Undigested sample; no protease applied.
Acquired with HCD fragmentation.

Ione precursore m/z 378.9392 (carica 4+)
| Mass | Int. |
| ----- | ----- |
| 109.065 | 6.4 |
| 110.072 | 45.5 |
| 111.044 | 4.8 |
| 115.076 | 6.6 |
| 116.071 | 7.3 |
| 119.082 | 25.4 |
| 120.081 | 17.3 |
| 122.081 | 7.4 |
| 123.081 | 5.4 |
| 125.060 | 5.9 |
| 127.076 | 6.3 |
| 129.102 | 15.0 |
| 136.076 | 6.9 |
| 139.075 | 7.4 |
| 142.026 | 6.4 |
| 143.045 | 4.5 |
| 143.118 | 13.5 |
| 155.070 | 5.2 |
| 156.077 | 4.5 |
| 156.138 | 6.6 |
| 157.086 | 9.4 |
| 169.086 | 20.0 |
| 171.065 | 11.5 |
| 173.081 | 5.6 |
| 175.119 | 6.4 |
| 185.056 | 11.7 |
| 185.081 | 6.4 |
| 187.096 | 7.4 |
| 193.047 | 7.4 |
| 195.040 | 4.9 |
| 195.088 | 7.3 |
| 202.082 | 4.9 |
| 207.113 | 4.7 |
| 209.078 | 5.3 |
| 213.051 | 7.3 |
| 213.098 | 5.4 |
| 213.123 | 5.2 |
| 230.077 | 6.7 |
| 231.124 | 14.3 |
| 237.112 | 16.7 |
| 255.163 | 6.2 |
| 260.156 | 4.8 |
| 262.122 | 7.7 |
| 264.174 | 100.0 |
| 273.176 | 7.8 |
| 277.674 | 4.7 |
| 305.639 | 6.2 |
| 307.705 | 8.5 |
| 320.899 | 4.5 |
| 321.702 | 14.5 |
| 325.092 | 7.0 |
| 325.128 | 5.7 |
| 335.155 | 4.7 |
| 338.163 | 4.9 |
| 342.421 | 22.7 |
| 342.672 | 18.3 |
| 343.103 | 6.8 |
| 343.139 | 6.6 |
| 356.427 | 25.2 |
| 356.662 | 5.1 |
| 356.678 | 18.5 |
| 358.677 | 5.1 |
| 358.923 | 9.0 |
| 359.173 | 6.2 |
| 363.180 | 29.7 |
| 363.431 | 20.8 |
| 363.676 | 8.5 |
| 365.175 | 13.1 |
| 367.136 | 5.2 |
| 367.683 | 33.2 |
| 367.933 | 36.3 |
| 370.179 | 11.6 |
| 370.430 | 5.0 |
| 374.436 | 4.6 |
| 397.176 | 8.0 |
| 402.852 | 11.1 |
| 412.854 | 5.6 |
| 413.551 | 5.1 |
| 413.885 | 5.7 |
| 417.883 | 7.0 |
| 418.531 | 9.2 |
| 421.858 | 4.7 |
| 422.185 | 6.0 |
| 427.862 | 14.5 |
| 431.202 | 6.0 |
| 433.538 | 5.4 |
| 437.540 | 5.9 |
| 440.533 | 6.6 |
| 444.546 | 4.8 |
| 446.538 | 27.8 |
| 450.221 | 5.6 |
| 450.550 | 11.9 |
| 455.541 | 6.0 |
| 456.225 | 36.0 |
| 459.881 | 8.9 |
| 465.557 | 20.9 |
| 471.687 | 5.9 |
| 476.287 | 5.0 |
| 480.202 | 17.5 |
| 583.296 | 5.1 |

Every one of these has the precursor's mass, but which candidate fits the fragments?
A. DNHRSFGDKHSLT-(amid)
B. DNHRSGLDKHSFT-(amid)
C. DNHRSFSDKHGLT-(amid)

Choose C, DNHRSFSDKHGLT-(amid).

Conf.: almost certain
Peaks accounted for: 110.072 (immonium H), 119.082 (y1), 120.081 (immonium F), 202.082 (a2), 213.051 (b2-NH3), 230.077 (b2), 262.122 (b4^2), 277.674 (y5^2), 305.639 (b5^2), 367.136 (b3), 374.436 (precursor-H2O^4), 427.862 (b11^3), 465.557 (b12^3), 471.687 (b8-NH3^2), 480.202 (b8^2)